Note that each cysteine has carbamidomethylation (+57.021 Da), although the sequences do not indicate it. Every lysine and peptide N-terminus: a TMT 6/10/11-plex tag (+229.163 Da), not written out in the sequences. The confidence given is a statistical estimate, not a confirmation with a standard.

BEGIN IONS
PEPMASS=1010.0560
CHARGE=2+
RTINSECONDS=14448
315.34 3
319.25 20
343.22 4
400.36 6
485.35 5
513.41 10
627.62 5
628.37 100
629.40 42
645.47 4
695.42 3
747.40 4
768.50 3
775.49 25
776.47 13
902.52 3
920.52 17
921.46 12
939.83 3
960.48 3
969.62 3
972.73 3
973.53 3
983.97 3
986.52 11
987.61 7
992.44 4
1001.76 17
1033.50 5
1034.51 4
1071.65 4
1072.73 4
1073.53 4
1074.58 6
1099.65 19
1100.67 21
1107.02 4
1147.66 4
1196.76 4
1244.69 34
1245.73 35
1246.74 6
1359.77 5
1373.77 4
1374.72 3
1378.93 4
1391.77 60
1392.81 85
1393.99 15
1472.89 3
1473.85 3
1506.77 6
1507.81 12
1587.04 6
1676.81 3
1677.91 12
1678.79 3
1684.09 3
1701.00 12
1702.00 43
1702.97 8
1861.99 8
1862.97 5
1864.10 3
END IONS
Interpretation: LGLDFPNLPYLIDGSR
Estimated confidence: 99%
PTMs: only the fixed ones; Elemental formula: C91[13C]4H148N21[15N]O26; Measured neutral mass: 2018.097 Da; Order not shown by the fragments: I12-D13, G14-R16
Peak identities: 319.25: y3, 920.52: y8, 1033.50: y9, 1147.66: y10, 1244.69: y11, 1391.77: y12, 1506.77: y13, 1676.81: y15, 343.22: b1, 400.36: b2, 513.41: b3, 628.37: b4, 775.49: b5, 986.52: b7, 1099.65: b8, 1196.76: b9, 1359.77: b10, 1472.89: b11, 1701.00: b13, 902.52: y8-H2O, 1373.77: y12-H2O, 969.62: b7-NH3, 1684.09: b13-NH3, 315.34: a1, 485.35: a3, 747.40: a5, 1071.65: a8, 629.40: b4 13C, 776.47: b5 13C, 921.46: y8 13C, 987.61: b7 13C, 1473.85: b11 13C

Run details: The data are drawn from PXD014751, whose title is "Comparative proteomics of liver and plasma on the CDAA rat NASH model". Species of origin: Rattus norvegicus. The protein sample was treated with trypsin for digestion. Instrument and fragmentation method: Orbitrap Fusion Lumos, CID. The fragment scans are low resolution (about ±0.5 m/z).